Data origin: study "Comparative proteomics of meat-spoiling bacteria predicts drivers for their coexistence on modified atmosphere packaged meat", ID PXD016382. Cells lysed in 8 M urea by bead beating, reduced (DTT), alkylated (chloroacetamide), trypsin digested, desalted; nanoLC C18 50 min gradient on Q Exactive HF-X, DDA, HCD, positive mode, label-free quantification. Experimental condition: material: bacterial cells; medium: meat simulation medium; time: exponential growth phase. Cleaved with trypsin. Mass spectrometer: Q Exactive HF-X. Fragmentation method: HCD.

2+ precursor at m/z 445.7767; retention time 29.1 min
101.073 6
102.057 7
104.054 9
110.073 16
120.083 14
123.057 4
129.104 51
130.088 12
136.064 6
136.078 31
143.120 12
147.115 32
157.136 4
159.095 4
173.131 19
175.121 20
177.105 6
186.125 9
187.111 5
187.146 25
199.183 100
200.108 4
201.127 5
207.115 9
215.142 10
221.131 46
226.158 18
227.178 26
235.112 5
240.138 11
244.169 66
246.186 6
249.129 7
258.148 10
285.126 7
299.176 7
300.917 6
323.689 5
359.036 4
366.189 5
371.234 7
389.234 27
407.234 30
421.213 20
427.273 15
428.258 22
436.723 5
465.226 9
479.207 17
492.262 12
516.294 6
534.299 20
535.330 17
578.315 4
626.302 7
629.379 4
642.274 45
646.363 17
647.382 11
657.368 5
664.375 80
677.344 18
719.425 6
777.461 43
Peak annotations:
y1 +K	147.12
y2 +P	244.17
y3 +Y	407.23
y4 +K	535.33
y5 +E	664.38
y6 +L	777.46
y6^2	389.23
b2 +LL	227.18
b5 +EKY	647.38
y1-H2O	129.10
y1-NH3	130.09
y2-H2O	226.16
y5-H2O	646.36
y5-H2O^2	323.69
b5-H2O	629.38
a2	199.18
internal EK-H2O	240.14
internal EK	258.15
internal LEK	371.23
internal EKY	421.21
internal LEKY	534.30
imm. E	102.06
imm. Y	136.08
ID: LLEKYPK
Estimated confidence: high, 99%
Alternatives: none in contention
Modifications: none
Intensity explained: 59%